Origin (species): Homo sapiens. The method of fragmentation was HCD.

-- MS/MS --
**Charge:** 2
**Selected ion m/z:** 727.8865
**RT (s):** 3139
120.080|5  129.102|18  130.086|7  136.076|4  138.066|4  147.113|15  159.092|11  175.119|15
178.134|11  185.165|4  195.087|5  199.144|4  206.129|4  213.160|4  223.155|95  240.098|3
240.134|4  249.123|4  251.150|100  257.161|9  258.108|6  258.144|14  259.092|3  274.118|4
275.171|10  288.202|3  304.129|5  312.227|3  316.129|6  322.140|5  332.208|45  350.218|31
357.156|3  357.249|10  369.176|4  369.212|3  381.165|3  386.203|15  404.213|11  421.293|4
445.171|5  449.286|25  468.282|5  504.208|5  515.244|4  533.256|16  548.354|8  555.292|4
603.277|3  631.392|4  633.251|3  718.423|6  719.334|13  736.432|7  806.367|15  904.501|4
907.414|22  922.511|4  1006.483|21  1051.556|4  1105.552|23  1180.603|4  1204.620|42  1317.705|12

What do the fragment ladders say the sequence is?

The precursor ion (m/z 727.8865, charge 2+) has a neutral mass of 1453.758 Da.

y-ion ladder, read starting at the C-terminus, from H2O plus a proton (19.018):
y1 147.113: +128.095 = K
y2 275.171: +128.058 = Q
y3 404.213: +129.042 = E
y4 533.256: +129.043 = E
y5 719.334: +186.078 = W
y6 806.367: +87.033 = S
y7 907.414: +101.047 = T
y8 1006.483: +99.069 = V
y9 1105.552: +99.069 = V
y10 1204.620: +99.068 = V
y11 1317.705: +113.085 = L/I
The last y ion falls 137.06 short of MH+, which corresponds to H

b fragments, read from the N-terminus, starting with one proton (1.007):
b2 251.150: +250.143 = a gap that may be H + L/I (this step gives no order)
b3 350.218: +99.068 = V
b4 449.286: +99.068 = V
b5 548.354: +99.068 = V
b7 736.432: +188.078 = a gap that may be G + M, or S + T (this step gives no order)
b8 922.511: +186.079 = W
b9 1051.556: +129.045 = E
b10 1180.603: +129.047 = E
Last b ion to whole peptide (MH+, less water): 256.15 = a gap that may be K + Q (this step gives no order)

The matching sequence is HLVVVTSWEEQK, which has a calculated mass of 1453.757 Da. These steps cannot tell L from I.

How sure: confident, 99%
Ions assigned: y1-H2O at 129.102 | y1-NH3 at 130.086 | y1 at 147.113 | Imm-W at 159.092 | int. LV-CO at 185.165 | int. VV at 199.144 | int. LV at 213.160 | a2 at 223.155 | int. EQ-H2O at 240.098 | b2 at 251.150 | y2-H2O at 257.161 | int. EQ at 258.108 | y2-NH3 at 258.144 | int. EE at 259.092 | int. SW at 274.118 | y2 at 275.171 | int. LVV at 312.227 | int. WE at 316.129 | b3-H2O at 332.208 | b3 at 350.218 | y3-H2O at 386.203 | y3 at 404.213 | a4 at 421.293 | int. WEE at 445.171 | b4 at 449.286 | int. TSWE at 504.208 | y4-H2O at 515.244 | y4 at 533.256 | b5 at 548.354 | b6-H2O at 631.392 | b7-H2O at 718.423 | y5 at 719.334 | b7 at 736.432 | y6 at 806.367 | b8-H2O at 904.501 | y7 at 907.414 | b8 at 922.511 | y8 at 1006.483 | b9 at 1051.556 | y9 at 1105.552 | b10 at 1180.603 | y10 at 1204.620 | y11 at 1317.705